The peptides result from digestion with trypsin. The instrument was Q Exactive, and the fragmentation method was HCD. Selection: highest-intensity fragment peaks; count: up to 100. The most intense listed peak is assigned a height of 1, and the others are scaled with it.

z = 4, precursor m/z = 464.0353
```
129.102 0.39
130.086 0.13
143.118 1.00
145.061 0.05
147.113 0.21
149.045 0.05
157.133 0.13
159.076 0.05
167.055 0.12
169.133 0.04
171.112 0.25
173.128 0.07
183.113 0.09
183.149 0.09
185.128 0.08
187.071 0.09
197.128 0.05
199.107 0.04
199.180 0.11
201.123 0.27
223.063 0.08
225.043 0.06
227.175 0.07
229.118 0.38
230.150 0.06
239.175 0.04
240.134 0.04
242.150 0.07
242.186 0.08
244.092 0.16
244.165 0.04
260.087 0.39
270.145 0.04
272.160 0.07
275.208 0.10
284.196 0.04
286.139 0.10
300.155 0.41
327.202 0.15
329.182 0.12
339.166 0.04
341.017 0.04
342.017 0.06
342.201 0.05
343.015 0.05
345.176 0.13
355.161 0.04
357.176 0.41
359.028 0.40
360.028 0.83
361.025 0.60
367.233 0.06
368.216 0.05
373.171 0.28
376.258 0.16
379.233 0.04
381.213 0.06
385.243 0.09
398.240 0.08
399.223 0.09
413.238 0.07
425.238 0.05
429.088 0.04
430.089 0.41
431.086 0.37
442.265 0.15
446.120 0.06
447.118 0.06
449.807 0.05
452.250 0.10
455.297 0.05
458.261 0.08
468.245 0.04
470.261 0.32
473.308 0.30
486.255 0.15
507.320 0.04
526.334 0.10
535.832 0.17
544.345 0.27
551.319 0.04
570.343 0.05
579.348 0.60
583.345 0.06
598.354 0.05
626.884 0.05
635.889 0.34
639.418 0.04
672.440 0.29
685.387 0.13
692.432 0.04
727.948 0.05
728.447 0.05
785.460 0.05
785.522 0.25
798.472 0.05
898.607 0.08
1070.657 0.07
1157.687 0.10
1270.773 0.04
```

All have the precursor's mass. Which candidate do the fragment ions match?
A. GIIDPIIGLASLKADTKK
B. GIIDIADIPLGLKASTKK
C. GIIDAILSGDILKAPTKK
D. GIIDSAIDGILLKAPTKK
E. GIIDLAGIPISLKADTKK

The answer is C, GIIDAILSGDILKAPTKK. Totals of matched b and y ions: 8 for A, 12 for B, 24 for C, 15 for D and 11 for E.

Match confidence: confident
Marked peaks: a2 143.118; y11++ 579.348; IDA internal 300.155; y1-H2O 129.102; SGD internal 260.087; y12++ 635.889; b5 470.261; y4 473.308; y6 672.440; LSGD internal 373.171; y5 544.345; b2 171.112; y7 785.522; y1 147.113; y10++ 535.832; y3 376.258; PTK internal 327.202; a5 442.265; y1-NH3 130.086; y11 1157.687; GDI internal 286.139; y5-H2O 526.334; y2 275.208; b5-H2O 452.250; b4 399.223; AILS internal 385.243; KAPT internal 398.240; y8 898.607; y10 1070.657; IIDA internal 413.238; b6 583.345; b4-H2O 381.213; y12-H2O++ 626.884; IID internal 342.201; y8++ 449.807; y4-H2O 455.297; y11-H2O++ 570.343; y15++ 785.460; y14++ isotope 728.447; y14++ 727.948; b3 284.196; y12 1270.773; y13++ 692.432; APT internal 270.145; y9++ 507.320